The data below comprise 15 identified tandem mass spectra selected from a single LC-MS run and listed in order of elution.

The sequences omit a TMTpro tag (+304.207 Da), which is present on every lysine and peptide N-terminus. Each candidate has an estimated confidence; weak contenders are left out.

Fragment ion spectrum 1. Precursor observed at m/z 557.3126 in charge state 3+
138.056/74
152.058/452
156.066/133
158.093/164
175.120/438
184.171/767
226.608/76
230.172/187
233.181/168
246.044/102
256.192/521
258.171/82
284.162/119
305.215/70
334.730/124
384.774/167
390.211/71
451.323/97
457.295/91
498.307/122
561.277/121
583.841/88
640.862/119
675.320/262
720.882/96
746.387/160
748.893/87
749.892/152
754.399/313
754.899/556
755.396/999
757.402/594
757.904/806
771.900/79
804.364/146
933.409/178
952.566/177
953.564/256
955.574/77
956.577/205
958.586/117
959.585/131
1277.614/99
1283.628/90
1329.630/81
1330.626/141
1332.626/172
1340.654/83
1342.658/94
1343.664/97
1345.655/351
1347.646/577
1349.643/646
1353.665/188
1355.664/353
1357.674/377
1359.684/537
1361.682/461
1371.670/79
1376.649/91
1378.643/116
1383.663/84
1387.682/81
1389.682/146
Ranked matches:
- KEENGNQSR (90%)
Chemical formula: C56[13C]14H118N18[15N]4O24 | Mass error: +7.1 ppm | Share of listed intensity explained: 12% | Backbone bonds with an ion: 7 of 8 | Taxon: Mus musculus | Residues the ladder does not order: Q7-S8
Assigned peaks: {"y1": 175.12, "y3": 390.21, "y5": 561.28, "y6": 675.32, "y7": 804.36, "y8": 933.41, "b3++": 498.31, "b5++": 583.84, "b6++": 640.86, "y1-NH3": 158.09, "intact tag": 305.22}

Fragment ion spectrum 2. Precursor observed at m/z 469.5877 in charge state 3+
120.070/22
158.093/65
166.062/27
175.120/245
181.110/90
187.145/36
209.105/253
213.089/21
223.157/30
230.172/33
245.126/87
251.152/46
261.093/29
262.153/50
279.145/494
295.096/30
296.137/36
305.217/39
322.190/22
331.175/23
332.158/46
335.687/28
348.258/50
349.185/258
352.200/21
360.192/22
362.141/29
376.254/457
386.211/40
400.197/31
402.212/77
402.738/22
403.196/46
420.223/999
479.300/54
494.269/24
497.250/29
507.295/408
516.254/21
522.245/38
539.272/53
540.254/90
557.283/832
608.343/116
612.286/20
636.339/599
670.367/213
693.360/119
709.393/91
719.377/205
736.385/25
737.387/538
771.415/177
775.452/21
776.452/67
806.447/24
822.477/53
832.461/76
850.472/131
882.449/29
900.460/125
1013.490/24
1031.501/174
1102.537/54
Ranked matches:
- AMETLHASSR (99%)
Chemical formula: C52[13C]7H100N16[15N]2O19S | Mass error: +7.4 ppm | Share of listed intensity explained: 92% | Backbone bonds with an ion: 9 of 9 | Taxon: Mus musculus | Residues the ladder does not order: none
Assigned peaks: {"y1": 175.12, "y2": 262.15, "y3": 349.19, "y4": 420.22, "y5": 557.28, "y5++": 279.15, "y6": 670.37, "y6++": 335.69, "y7": 771.42, "y7++": 386.21, "y8": 900.46, "y9": 1031.50, "y9++": 516.25, "b1": 376.25, "b2": 507.30, "b3": 636.34, "b4": 737.39, "b5": 850.47, "b6++": 494.27, "y1-NH3": 158.09, "y2-NH3": 245.13, "y3-H2O": 331.18, "y3-NH3": 332.16, "y4-H2O": 402.21, "y4-NH3": 403.20, "y5-H2O": 539.27, "y5-NH3": 540.25, "y8-H2O": 882.45, "y9-H2O": 1013.49, "b4-H2O": 719.38, "b5-H2O": 832.46, "a1": 348.26, "a2": 479.30, "a3": 608.34, "a4": 709.39, "a5": 822.48, "internal HA-CO": 181.11, "internal HA": 209.11, "internal LH-CO": 223.16, "internal LH": 251.15, "internal ME": 261.09, "internal HAS": 296.14, "internal LHA": 322.19, "internal TLH": 352.20, "internal MET": 362.14, "intact tag": 305.22}

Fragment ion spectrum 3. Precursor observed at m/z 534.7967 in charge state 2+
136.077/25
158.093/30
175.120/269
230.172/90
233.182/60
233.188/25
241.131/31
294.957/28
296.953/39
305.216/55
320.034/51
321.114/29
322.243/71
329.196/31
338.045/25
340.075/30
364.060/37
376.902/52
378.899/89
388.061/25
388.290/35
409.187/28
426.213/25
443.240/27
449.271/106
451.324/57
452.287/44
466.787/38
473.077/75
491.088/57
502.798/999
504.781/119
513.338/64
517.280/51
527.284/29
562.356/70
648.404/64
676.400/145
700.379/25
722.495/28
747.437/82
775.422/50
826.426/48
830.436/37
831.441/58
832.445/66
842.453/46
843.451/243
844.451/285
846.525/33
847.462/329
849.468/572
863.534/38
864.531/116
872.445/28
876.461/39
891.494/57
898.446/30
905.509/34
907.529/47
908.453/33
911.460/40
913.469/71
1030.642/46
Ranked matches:
- GSINAM[Oxidation]R (90%)
Chemical formula: C37[13C]7H78N12[15N]2O14S | Mass error: +6.6 ppm | Share of listed intensity explained: 34% | Backbone bonds with an ion: 5 of 6 | Taxon: Mus musculus | Residues the ladder does not order: G1-S2
Assigned peaks: {"y1": 175.12, "b2": 449.27, "b3": 562.36, "b4": 676.40, "b5": 747.44, "y1-NH3": 158.09, "y3-CH4SO": 329.20, "y4-CH4SO": 443.24, "b6-H2O": 876.46, "a4": 648.40, "precursor-CH4SO++": 502.80, "intact tag": 305.22}

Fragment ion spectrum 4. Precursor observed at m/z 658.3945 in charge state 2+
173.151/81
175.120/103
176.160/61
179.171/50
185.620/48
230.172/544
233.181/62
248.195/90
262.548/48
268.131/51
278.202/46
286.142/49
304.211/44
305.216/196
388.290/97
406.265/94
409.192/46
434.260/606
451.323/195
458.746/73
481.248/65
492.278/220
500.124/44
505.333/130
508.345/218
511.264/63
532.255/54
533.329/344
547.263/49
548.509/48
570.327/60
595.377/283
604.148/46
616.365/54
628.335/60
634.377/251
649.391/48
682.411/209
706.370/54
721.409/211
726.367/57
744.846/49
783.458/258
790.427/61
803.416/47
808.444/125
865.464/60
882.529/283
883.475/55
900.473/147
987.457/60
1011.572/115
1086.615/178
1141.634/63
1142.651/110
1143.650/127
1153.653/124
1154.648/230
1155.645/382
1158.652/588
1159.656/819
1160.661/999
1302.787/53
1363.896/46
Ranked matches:
- EVTSSGK (99%)
Chemical formula: C44[13C]14H100N10[15N]4O19 | Mass error: +7.9 ppm | Share of listed intensity explained: 36% | Backbone bonds with an ion: 6 of 6 | Taxon: Mus musculus | Residues the ladder does not order: none
Assigned peaks: {"y1": 451.32, "y2": 508.35, "y3": 595.38, "y4": 682.41, "y5": 783.46, "y6": 882.53, "b1": 434.26, "b2": 533.33, "b3": 634.38, "b4": 721.41, "b5": 808.44, "b6": 865.46, "b3-H2O": 616.37, "b5-H2O": 790.43, "a1": 406.27, "a2": 505.33, "precursor-H2O++": 649.39, "intact tag": 305.22}

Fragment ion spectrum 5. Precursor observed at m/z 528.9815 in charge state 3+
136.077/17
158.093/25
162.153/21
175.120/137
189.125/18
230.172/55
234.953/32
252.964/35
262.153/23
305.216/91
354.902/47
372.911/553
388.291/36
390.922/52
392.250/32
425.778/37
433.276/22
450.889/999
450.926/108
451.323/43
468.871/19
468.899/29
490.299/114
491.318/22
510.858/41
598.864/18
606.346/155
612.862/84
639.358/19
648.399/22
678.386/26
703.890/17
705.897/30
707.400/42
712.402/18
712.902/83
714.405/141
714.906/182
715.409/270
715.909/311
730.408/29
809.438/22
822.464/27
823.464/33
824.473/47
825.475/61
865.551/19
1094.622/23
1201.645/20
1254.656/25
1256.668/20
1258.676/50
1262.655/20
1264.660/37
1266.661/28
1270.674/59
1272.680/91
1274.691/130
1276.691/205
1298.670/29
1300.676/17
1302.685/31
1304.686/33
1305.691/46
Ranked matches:
- SVDEGKVSR (90%)
Chemical formula: C55[13C]14H119N15[15N]4O22 | Mass error: +6.2 ppm | Share of listed intensity explained: 14% | Backbone bonds with an ion: 7 of 8 | Taxon: Mus musculus | Residues the ladder does not order: G5-K6
Assigned peaks: {"y1": 175.12, "y2": 262.15, "y5++": 425.78, "y6++": 490.30, "y7": 1094.62, "b1": 392.25, "b2": 491.32, "b3": 606.35, "b6++": 612.86, "y1-NH3": 158.09, "intact tag": 305.22}

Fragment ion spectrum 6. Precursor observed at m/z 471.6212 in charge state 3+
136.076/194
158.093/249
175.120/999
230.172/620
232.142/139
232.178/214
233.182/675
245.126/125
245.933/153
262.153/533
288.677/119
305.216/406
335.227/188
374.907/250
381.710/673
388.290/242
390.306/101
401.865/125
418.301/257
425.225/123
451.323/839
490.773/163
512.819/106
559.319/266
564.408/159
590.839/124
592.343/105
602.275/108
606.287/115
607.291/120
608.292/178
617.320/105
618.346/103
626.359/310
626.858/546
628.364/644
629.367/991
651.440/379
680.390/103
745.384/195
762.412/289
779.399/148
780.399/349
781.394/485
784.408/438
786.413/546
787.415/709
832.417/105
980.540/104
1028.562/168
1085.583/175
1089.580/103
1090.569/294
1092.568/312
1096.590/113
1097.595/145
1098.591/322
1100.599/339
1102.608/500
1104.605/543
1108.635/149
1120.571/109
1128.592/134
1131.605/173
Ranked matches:
- RDADSLK (95%)
Chemical formula: C48[13C]14H107N13[15N]4O19 | Mass error: +9.7 ppm | Share of listed intensity explained: 19% | Backbone bonds with an ion: 4 of 6 | Taxon: Mus musculus | Residues the ladder does not order: R1-D2, A3-D4
Assigned peaks: {"y1": 451.32, "y2": 564.41, "y3": 651.44, "b2++": 288.68, "b4": 762.41, "b4++": 381.71, "b5++": 425.23, "b2-NH3": 559.32, "b4-NH3": 745.38, "b5-NH3": 832.42, "intact tag": 305.22}

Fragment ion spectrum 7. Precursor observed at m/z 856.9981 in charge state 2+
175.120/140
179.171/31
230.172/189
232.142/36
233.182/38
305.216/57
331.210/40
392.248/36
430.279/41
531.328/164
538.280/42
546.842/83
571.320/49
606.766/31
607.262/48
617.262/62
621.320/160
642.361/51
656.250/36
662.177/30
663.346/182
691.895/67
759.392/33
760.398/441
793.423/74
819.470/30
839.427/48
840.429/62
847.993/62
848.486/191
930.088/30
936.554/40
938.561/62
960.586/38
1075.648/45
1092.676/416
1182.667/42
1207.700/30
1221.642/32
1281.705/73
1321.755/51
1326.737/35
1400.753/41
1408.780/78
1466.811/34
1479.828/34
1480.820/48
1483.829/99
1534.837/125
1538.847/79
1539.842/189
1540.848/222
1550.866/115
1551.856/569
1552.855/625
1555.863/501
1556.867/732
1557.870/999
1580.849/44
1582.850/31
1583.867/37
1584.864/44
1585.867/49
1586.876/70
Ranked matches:
- SNDKETVVGR (99%)
Chemical formula: C60[13C]14H127N17[15N]4O24 | Mass error: +6.0 ppm | Share of listed intensity explained: 21% | Backbone bonds with an ion: 8 of 9 | Taxon: Mus musculus | Residues the ladder does not order: K4-E5
Assigned peaks: {"y1": 175.12, "y2": 232.14, "y3": 331.21, "y4": 430.28, "y5": 531.33, "y7": 1092.68, "y7++": 546.84, "y8": 1207.70, "y9": 1321.76, "b1": 392.25, "b3": 621.32, "b5": 1182.67, "b6++": 642.36, "b7++": 691.90, "y7-NH3": 1075.65, "precursor-H2O++": 847.99, "precursor-NH3++": 848.49, "intact tag": 305.22}

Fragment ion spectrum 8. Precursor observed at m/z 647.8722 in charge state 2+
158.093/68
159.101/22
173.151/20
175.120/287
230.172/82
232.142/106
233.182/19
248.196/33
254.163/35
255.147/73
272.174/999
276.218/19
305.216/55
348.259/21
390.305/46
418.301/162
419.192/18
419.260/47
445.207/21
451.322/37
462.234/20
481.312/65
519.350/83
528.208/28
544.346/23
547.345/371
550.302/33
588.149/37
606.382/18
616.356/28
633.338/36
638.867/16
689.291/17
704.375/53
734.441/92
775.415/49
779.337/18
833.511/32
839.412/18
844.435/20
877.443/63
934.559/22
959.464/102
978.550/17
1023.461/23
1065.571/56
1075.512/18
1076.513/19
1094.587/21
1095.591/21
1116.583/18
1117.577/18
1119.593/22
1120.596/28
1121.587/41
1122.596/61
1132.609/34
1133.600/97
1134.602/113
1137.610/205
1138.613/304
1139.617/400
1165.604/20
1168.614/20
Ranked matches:
- LTSQVTEGR (99%)
Chemical formula: C48[13C]7H96N14[15N]2O19 | Mass error: +6.6 ppm | Share of listed intensity explained: 22% | Backbone bonds with an ion: 8 of 8 | Taxon: Mus musculus | Residues the ladder does not order: none
Assigned peaks: {"y1": 175.12, "y2": 232.14, "y4": 462.23, "y8": 877.44, "b1": 418.30, "b2": 519.35, "b3": 606.38, "b4": 734.44, "b5": 833.51, "b6": 934.56, "y1-NH3": 158.09, "y4-NH3": 445.21, "a1": 390.31, "precursor-H2O++": 638.87, "intact tag": 305.22}

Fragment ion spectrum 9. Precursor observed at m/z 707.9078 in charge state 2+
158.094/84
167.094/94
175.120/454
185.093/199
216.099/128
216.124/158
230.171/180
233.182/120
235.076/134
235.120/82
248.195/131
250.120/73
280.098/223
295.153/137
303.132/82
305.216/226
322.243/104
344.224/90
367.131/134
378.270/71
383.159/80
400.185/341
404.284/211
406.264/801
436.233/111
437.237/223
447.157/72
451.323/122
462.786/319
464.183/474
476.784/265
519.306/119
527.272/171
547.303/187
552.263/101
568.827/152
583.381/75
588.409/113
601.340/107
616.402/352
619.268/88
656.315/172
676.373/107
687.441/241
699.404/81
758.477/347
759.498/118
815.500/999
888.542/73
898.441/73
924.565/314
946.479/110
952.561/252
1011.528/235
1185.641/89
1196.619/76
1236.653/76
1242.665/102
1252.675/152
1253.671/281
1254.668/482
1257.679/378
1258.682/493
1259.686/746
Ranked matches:
- VLLEEGSAHR (90%)
Chemical formula: C55[13C]7H104N16[15N]2O19 | Mass error: +7.8 ppm | Share of listed intensity explained: 15% | Backbone bonds with an ion: 5 of 9 | Residues the ladder does not order: L3-E4, G6-H9
Assigned peaks: {"y1": 175.12, "y5": 527.27, "y6": 656.32, "y8": 898.44, "y9": 1011.53, "b1": 404.28, "b4": 759.50, "b5": 888.54, "y1-NH3": 158.09, "y2-NH3": 295.15, "intact tag": 305.22}

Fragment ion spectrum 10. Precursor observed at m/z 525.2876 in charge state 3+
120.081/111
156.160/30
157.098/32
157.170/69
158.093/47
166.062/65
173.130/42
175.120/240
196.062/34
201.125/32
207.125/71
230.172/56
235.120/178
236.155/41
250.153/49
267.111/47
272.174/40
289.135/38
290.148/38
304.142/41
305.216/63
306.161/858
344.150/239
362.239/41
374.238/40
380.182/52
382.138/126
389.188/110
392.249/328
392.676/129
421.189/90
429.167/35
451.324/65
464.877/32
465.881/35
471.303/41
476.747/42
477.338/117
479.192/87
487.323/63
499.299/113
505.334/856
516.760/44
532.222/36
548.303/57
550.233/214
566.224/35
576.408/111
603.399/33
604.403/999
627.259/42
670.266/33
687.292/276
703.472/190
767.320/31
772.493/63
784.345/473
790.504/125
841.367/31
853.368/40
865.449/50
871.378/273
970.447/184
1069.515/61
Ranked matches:
- SLVVSPHEDMR (99%)
Chemical formula: C61[13C]7H113N17[15N]2O21S | Mass error: +9.8 ppm | Share of listed intensity explained: 81% | Backbone bonds with an ion: 10 of 10 | Taxon: Mus musculus | Residues the ladder does not order: none
Assigned peaks: {"y1": 175.12, "y2": 306.16, "y3": 421.19, "y4": 550.23, "y5": 687.29, "y5++": 344.15, "y6": 784.35, "y6++": 392.68, "y7": 871.38, "y8": 970.45, "y9": 1069.52, "b1": 392.25, "b2": 505.33, "b3": 604.40, "b4": 703.47, "b5": 790.50, "y1-NH3": 158.09, "y2-NH3": 289.14, "y4-H2O": 532.22, "y5-NH3": 670.27, "y6-NH3": 767.32, "y7-H2O": 853.37, "b2-H2O": 487.32, "b5-H2O": 772.49, "a2": 477.34, "a3": 576.41, "internal PH-CO": 207.13, "internal PH": 235.12, "internal HE": 267.11, "internal HED": 382.14, "internal PHED": 479.19, "intact tag": 305.22}

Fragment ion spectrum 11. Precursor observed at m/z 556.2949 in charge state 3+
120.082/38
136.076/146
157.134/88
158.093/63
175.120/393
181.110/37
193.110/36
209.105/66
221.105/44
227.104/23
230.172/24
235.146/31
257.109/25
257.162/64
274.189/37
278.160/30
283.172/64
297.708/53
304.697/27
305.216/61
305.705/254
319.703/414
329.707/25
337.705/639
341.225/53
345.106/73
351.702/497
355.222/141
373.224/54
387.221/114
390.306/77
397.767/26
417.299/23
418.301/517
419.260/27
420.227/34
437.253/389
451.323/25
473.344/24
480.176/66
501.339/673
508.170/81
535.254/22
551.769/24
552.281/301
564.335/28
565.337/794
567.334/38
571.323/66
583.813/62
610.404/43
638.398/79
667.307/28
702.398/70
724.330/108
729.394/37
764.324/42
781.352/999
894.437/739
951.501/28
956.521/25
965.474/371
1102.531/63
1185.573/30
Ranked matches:
- LM[Oxidation]HAIGGDDYVR (99%)
Chemical formula: C66[13C]7H116N18[15N]2O22S | Mass error: +9.6 ppm | Share of listed intensity explained: 72% | Backbone bonds with an ion: 11 of 11 | Taxon: Mus musculus | Residues the ladder does not order: none
Assigned peaks: {"y1": 175.12, "y2": 274.19, "y3": 437.25, "y4": 552.28, "y5": 667.31, "y6": 724.33, "y7": 781.35, "y8": 894.44, "y9": 965.47, "y10": 1102.53, "y10++": 551.77, "b1": 418.30, "b2": 565.34, "b3": 702.40, "b3++": 351.70, "b4++": 387.22, "y1-NH3": 158.09, "y2-NH3": 257.16, "y3-NH3": 420.23, "y4-NH3": 535.25, "y7-NH3": 764.32, "y11-CH4SO": 1185.57, "b2-CH4SO": 501.34, "b3-CH4SO": 638.40, "a1": 390.31, "internal HA-CO": 181.11, "internal HA": 209.11, "internal GGDD": 345.11, "immonium Y": 136.08, "intact tag": 305.22}

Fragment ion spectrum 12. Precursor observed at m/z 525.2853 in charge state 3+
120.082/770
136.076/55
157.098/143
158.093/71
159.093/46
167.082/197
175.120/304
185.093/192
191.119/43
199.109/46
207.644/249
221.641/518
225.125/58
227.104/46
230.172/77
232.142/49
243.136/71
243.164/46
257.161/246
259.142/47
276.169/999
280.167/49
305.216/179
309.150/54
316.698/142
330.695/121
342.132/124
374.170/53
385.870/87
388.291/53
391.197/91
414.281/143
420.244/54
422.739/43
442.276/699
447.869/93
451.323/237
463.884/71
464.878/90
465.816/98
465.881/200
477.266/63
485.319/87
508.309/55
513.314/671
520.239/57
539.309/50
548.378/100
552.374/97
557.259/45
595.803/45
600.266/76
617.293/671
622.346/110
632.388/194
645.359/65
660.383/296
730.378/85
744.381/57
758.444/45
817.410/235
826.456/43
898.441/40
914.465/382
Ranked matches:
- HAFPSLPEDTR (99%)
Chemical formula: C64[13C]7H109N17[15N]2O21 | Mass error: +7.6 ppm | Share of listed intensity explained: 75% | Backbone bonds with an ion: 10 of 10 | Taxon: Mus musculus | Residues the ladder does not order: none
Assigned peaks: {"y1": 175.12, "y2": 276.17, "y3": 391.20, "y4": 520.24, "y5": 617.29, "y5++": 309.15, "y6": 730.38, "y7": 817.41, "y8": 914.47, "b1": 442.28, "b1++": 221.64, "b2": 513.31, "b2++": 257.16, "b3": 660.38, "b3++": 330.70, "b5++": 422.74, "y1-NH3": 158.09, "y2-NH3": 259.14, "y3-NH3": 374.17, "y5-NH3": 600.27, "b5-H2O": 826.46, "a1": 414.28, "a2": 485.32, "a3": 632.39, "internal PS-CO": 157.10, "internal PS-H2O": 167.08, "internal PS": 185.09, "internal PE-CO": 199.11, "internal PE": 227.10, "internal PED": 342.13, "immonium F": 120.08, "intact tag": 305.22}

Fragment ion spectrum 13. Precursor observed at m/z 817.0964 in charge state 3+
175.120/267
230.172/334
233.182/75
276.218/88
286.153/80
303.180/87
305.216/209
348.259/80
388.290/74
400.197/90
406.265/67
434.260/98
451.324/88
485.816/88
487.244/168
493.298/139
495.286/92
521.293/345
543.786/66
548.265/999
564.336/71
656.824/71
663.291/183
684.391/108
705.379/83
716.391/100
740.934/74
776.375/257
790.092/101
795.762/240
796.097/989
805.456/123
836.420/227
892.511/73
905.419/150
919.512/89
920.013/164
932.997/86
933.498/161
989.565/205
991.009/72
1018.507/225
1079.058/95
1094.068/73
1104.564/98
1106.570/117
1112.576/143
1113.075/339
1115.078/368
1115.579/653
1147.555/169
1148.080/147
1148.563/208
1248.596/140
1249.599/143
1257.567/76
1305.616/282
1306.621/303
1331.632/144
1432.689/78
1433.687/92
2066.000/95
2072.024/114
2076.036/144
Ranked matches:
- TDKTM[Oxidation]TELEIDMNQR (99%)
Chemical formula: C89[13C]14H175N23[15N]4O36S2 | Mass error: +7.7 ppm | Share of listed intensity explained: 39% | Backbone bonds with an ion: 11 of 14 | Taxon: Mus musculus | Residues the ladder does not order: K3-M5, M12-N13
Assigned peaks: {"y1": 175.12, "y2": 303.18, "y4": 548.27, "y5": 663.29, "y6": 776.38, "y7": 905.42, "y8": 1018.51, "y9": 1147.56, "y10": 1248.60, "b1": 406.27, "b2": 521.29, "b7++": 716.39, "y2-NH3": 286.15, "y3-NH3": 400.20, "y11-CH4SO": 1331.63, "y12-CH4SO": 1432.69, "a2": 493.30, "precursor-CH4SO+++": 795.76, "intact tag": 305.22, "y9 isotope": 1148.56, "y10 isotope": 1249.60, "y12-CH4SO isotope": 1433.69}

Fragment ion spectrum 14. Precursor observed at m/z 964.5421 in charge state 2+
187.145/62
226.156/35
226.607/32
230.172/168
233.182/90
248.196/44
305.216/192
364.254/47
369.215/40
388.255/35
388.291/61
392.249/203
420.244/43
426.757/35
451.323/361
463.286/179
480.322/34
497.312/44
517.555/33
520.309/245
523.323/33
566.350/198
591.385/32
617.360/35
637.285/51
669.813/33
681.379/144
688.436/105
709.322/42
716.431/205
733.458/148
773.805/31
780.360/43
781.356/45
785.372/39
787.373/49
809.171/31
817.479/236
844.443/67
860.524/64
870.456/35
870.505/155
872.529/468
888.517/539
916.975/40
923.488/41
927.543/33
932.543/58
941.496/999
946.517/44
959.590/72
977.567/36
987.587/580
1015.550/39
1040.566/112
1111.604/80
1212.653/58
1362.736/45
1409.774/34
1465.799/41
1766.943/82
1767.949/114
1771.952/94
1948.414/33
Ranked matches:
- SAGPVTAVPYDDK (99%)
Chemical formula: C74[13C]14H140N16[15N]4O27 | Mass error: +7.7 ppm | Share of listed intensity explained: 68% | Backbone bonds with an ion: 12 of 12 | Taxon: Mus musculus | Residues the ladder does not order: none
Assigned peaks: {"y1": 451.32, "y2": 566.35, "y3": 681.38, "y4": 844.44, "y5": 941.50, "y6": 1040.57, "y7": 1111.60, "y8": 1212.65, "y11": 1465.80, "b1": 392.25, "b2": 463.29, "b3": 520.31, "b4": 617.36, "b5": 716.43, "b6": 817.48, "b7": 888.52, "b8": 987.59, "b11": 1362.74, "y5-H2O": 923.49, "b7-H2O": 870.51, "a1": 364.25, "a5": 688.44, "a7": 860.52, "a8": 959.59, "internal PVTA": 369.22, "intact tag": 305.22}

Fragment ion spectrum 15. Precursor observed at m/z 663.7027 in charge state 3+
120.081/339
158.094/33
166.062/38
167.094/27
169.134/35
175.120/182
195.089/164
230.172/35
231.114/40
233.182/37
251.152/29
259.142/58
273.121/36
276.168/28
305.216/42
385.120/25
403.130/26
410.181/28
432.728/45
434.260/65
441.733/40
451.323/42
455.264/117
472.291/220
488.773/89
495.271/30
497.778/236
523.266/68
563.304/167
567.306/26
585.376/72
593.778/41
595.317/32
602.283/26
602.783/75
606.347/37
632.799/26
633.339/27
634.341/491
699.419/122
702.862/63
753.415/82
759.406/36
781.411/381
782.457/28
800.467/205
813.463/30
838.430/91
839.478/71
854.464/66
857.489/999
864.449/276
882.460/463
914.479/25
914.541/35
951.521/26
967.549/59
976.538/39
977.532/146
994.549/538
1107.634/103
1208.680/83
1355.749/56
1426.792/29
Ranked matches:
- EEAFTIHGTNLPVTR (99%)
Chemical formula: C82[13C]7H142N22[15N]2O27 | Mass error: +10.6 ppm | Share of listed intensity explained: 87% | Backbone bonds with an ion: 13 of 14 | Taxon: Mus musculus | Residues the ladder does not order: P12-V13
Assigned peaks: {"y1": 175.12, "y2": 276.17, "y4": 472.29, "y5": 585.38, "y6": 699.42, "y7": 800.47, "y8": 857.49, "y9": 994.55, "y9++": 497.78, "y10": 1107.63, "y11": 1208.68, "y12": 1355.75, "y13": 1426.79, "b1": 434.26, "b2": 563.30, "b3": 634.34, "b4": 781.41, "b5": 882.46, "b8++": 595.32, "b10++": 702.86, "b11++": 759.41, "y1-NH3": 158.09, "y2-NH3": 259.14, "y4-NH3": 455.26, "y7-H2O": 782.46, "y8-H2O": 839.48, "y9-H2O": 976.54, "y9-H2O++": 488.77, "b5-H2O": 864.45, "b6-H2O": 977.53, "a3": 606.35, "a4": 753.42, "a5": 854.46, "internal HG-CO": 167.09, "internal HG": 195.09, "internal IH": 251.15, "internal GTN": 273.12, "internal HGTN": 410.18, "immonium F": 120.08, "intact tag": 305.22}

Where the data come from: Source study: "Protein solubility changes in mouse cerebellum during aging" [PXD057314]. The sample analysed here came from Mus musculus. Sample conditions: run type: fraction series; material: cerebellum; fraction: 64. Protein cleavage by trypsin. Measured on Orbitrap Exploris 480 (HCD).